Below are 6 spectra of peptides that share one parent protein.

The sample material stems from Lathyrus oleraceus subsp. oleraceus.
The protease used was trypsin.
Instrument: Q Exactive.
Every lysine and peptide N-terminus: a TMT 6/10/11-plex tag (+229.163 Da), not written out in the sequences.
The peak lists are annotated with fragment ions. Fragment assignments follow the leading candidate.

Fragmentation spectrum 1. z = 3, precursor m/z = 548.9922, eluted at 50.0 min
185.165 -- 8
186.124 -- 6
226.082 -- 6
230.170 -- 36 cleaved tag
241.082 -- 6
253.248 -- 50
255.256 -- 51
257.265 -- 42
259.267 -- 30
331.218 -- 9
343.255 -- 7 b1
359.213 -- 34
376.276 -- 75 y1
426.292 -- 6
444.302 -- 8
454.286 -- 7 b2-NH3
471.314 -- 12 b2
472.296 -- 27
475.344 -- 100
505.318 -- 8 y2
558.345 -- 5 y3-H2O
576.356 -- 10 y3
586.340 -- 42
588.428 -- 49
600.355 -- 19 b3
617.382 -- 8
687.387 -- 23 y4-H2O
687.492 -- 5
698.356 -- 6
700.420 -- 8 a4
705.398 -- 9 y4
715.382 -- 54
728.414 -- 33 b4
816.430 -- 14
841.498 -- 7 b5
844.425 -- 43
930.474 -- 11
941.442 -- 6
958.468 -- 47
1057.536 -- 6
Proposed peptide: LQEQIVEAEK
Estimated probability: 99%

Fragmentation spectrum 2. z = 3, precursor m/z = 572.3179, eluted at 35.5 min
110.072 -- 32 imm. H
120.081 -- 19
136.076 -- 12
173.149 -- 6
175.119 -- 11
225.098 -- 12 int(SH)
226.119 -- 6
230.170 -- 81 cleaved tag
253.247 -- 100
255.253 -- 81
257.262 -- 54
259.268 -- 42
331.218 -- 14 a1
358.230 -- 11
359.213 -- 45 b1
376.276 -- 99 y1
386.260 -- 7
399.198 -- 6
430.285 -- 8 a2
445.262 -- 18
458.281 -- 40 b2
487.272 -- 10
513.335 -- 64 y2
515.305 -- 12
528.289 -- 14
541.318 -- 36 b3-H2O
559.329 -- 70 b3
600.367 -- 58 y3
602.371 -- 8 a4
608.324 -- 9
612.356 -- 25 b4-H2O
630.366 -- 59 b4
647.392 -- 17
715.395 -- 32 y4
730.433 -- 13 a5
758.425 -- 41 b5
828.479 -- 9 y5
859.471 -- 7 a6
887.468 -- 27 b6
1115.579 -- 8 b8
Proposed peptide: EVTAQELDSHK
Estimated probability: 99%

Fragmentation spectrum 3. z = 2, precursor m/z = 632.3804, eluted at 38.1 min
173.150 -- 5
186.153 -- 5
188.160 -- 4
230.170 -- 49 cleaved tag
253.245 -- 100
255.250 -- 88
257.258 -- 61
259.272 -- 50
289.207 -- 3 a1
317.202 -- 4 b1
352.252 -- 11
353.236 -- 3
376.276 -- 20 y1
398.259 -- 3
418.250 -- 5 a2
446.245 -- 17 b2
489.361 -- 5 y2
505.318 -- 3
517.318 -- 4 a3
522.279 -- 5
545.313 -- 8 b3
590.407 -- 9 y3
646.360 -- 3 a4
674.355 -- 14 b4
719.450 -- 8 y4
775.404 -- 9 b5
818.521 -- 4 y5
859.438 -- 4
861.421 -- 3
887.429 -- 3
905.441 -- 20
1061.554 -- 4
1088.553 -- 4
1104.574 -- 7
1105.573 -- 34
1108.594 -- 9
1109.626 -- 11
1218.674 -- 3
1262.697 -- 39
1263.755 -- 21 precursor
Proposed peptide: SEVETLK
Estimated probability: 99%

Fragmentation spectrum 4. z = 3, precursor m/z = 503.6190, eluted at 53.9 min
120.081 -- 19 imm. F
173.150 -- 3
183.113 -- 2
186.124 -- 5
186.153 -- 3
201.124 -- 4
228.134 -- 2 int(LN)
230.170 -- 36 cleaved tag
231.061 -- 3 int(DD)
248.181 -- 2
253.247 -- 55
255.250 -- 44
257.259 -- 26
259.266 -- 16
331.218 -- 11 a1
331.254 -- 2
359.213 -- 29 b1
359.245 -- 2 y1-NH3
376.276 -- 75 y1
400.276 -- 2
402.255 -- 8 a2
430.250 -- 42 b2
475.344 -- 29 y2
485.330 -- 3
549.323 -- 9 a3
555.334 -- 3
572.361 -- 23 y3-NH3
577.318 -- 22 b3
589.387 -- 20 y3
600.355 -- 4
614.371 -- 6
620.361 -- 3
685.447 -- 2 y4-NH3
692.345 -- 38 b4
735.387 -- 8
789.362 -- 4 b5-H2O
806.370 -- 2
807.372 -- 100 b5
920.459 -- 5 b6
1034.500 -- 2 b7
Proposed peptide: EAFDDLNVK
Estimated probability: 99%

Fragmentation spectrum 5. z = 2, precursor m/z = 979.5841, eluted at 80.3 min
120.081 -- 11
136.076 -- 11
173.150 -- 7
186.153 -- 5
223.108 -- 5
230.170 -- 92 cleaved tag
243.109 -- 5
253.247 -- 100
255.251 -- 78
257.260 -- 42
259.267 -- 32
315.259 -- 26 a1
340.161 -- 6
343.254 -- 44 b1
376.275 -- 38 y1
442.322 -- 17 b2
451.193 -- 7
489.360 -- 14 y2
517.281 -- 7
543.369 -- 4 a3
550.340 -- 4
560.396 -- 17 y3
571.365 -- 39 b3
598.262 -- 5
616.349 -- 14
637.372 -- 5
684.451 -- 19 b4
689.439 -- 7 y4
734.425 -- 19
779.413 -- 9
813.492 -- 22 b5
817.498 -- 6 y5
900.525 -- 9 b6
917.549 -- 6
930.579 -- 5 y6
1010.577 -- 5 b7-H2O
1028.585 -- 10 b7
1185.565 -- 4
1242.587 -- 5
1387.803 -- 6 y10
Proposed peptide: IVELESQLQEALK
Estimated probability: 99%

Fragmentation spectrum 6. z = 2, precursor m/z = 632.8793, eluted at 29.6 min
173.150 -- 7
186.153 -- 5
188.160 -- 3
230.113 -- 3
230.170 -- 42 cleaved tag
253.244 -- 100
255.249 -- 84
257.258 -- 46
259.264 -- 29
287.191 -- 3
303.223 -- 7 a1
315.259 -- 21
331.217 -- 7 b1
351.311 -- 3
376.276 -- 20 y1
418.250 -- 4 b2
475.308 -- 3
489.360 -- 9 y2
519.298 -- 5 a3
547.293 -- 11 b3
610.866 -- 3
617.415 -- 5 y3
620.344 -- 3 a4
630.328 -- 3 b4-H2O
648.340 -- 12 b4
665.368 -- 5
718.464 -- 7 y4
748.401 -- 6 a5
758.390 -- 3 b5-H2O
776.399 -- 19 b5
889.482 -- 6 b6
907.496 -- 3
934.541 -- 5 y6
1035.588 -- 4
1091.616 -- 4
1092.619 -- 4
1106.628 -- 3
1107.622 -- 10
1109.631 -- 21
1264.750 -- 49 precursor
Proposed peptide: TSETQIK
Estimated probability: 99%

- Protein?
  Uncharacterized protein (KIW84_074098, A0A9D4VSV0, Pisum sativum).

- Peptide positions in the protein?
  LQEQIVEAEK (142-151), EAFDDLNVK (179-187), TSETQIK (322-328), EVTAQELDSHK (910-920), IVELESQLQEALK (944-956), SEVETLK (1139-1145).

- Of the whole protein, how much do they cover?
  Coverage = 57/1360 residues = 4%.